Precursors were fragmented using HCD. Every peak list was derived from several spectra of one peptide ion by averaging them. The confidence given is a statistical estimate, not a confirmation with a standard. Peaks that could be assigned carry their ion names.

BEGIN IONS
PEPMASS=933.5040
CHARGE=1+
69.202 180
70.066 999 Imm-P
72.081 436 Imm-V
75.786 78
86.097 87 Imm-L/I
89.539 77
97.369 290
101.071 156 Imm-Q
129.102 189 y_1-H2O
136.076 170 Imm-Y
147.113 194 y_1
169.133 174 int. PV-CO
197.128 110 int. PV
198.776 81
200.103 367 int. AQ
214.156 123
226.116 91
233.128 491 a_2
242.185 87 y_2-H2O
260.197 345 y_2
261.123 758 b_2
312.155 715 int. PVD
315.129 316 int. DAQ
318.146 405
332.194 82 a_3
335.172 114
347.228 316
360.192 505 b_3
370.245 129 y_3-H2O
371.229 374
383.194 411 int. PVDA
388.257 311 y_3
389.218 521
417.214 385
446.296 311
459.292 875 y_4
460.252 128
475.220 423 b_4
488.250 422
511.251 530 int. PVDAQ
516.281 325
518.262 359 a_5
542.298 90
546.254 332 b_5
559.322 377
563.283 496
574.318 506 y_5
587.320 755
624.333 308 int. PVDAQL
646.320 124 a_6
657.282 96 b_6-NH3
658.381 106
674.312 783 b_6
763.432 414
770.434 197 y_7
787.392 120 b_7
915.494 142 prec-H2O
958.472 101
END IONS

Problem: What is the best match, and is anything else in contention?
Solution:
#1 YPVDAQLK	99%

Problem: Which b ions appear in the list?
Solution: b2, b3, b4, b5, b6 and b7.